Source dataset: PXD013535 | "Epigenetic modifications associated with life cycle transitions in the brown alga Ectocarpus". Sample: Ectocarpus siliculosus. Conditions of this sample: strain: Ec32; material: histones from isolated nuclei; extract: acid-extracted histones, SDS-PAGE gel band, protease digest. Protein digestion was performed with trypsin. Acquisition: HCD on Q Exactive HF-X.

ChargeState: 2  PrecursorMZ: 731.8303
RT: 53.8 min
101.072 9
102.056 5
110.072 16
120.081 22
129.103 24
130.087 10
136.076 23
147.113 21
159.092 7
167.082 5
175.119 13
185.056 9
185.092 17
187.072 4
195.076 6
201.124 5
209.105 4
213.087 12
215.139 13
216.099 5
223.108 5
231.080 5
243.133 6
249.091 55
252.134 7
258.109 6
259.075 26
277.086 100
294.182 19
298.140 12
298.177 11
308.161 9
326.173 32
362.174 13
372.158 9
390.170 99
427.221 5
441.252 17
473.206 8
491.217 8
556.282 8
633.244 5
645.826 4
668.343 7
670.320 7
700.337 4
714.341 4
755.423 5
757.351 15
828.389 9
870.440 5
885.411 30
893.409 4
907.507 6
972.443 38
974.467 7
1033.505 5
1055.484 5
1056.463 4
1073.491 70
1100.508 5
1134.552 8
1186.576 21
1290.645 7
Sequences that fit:
1) M[+15.9949]EITSGASNDFFK [99%]
Modifications: oxidation on M1
Elemental formula: C63H95N15O23S
Theoretical neutral mass: 1461.6446 Da
Precursor mass error: +1.0 ppm
Backbone bonds with an ion: 11 of 12
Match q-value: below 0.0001
Protein's organism: Ectocarpus siliculosus
Measured neutral mass: 1461.646 Da
Fragment assignments: 102.056 [immonium E] | 120.081 [immonium F] | 129.103 [y1-H2O+] | 130.087 [y1-NH3+] | 147.113 [y1+] | 213.087 [b2-CH4SO+] | 215.139 [int IT] | 216.099 [int SGA] | 243.133 [int EI] | 249.091 [a2+] | 259.075 [b2-H2O+] | 277.086 [b2+] | 294.182 [y2+] | 326.173 [b3-CH4SO+] | 362.174 [a3+] | 372.158 [b3-H2O+] | 390.170 [b3+] | 427.221 [b4-CH4SO+] | 441.252 [y3+] | 473.206 [b4-H2O+] | 491.217 [b4+] | 556.282 [y4+] | 670.320 [y5+] | 757.351 [y6+] | 828.389 [y7+] | 885.411 [y8+] | 972.443 [y9+] | 1055.484 [y10-H2O+] | 1056.463 [y10-NH3+] | 1073.491 [y10+] | 1186.576 [y11+]